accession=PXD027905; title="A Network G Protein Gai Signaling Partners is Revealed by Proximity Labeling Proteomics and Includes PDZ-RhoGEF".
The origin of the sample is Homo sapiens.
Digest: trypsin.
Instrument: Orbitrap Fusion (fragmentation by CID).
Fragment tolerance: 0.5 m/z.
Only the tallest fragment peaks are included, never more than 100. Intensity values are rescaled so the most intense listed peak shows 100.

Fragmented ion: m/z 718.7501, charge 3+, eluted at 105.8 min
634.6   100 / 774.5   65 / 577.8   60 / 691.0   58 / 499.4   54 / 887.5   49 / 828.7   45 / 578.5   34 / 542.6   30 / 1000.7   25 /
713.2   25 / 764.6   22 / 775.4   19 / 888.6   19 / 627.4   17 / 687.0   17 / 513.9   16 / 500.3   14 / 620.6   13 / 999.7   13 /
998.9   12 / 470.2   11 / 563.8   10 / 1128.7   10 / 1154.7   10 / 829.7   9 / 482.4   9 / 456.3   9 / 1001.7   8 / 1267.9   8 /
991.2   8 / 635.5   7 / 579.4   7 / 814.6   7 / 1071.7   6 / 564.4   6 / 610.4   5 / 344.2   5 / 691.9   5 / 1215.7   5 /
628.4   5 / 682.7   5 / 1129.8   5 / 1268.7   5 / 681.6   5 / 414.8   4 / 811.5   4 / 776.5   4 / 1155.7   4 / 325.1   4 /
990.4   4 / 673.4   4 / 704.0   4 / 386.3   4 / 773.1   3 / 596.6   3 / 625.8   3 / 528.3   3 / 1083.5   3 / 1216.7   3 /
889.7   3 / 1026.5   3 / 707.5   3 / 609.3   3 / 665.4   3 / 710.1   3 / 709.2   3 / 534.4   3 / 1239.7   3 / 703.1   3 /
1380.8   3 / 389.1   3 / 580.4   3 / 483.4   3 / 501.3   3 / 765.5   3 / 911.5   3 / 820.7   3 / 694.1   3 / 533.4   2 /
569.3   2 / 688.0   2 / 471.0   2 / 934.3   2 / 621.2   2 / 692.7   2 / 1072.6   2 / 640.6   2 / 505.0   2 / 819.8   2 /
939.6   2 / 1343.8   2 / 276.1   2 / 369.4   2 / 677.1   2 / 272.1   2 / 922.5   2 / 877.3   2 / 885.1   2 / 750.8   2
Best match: (+229.16)-RPISQQSGAIIFQPINR
Confidence: confident
Modifications: a TMT 6/10/11-plex tag on the N-terminus
Formula: C93[13C]4H161N28[15N]O26
Calculated mass: 2153.2272 Da
Share of listed intensity explained: 69%
Organism: Homo sapiens
Measured neutral mass: 2153.228 Da
Assignments: b10^2 (634.6), y6 (774.5), b9^2 (577.8), b11^2 (691.0), y4 (499.4), y7 (887.5), b13^2 (828.7), b8^2 (542.6), y8 (1000.7), b12^2 (764.6), y6+i (775.4), y7+i (888.6), y5 (627.4), b7^2 (513.9), y4+i (500.3), b6^2 (470.2), y10 (1128.7), b9 (1154.7), y4-NH3 (482.4), y8+i (1001.7), b10 (1267.9), y9 (1071.7), y11 (1215.7), y5+i (628.4), y10+i (1129.8), b10+i (1268.7), b5 (811.5), b9+i (1155.7), b1 (386.3), y11+i (1216.7), b4-H2O (665.4), b11 (1380.8), y9+i (1072.6), b6 (939.6), y12 (1343.8), y2-NH3 (272.1), b6-NH3 (922.5), y16^2 (885.1)